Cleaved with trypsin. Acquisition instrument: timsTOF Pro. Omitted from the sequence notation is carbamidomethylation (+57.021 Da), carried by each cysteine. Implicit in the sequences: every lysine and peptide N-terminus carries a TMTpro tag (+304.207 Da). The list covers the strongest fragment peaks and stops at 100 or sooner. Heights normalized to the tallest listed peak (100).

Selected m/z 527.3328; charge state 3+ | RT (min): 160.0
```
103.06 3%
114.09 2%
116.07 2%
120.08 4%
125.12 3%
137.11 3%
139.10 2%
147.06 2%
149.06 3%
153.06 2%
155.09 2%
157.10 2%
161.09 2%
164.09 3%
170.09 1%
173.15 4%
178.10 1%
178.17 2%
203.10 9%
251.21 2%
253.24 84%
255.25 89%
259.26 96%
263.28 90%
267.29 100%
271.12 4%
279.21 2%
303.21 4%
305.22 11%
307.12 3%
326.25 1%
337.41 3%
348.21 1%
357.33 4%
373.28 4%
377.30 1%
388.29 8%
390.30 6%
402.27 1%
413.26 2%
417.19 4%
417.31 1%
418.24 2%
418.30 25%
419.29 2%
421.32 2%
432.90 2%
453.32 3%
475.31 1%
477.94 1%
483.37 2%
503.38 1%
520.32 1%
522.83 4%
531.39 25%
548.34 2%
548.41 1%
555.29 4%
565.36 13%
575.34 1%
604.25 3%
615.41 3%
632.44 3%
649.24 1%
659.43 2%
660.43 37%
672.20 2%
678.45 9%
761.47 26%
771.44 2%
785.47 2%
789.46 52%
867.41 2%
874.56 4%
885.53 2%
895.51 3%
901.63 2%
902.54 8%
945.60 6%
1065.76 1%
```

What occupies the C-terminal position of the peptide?
Lysine, symbol K.

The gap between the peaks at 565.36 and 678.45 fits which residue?
Gap: 113.09 | Match: leucine or isoleucine (L/I) | Residue mass: 113.08

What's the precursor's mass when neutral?
From (m/z − 1.00728) × 3 we get 1578.977 Da.

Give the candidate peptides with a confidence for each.
LLEELLNK
Match confidence: near certain, 98%
Other possibilities: -

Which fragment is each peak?
789.46 is b4 | 660.43 is b3 | 531.39 is b2 | 418.30 is b1 | 565.36 is y2 | 305.22 is intact tag | 678.45 is y3 | 902.54 is b5 | 390.30 is a1 | 874.56 is a5 | 632.44 is a3 | 548.34 is y2-NH3 | 771.44 is b4-H2O | 503.38 is a2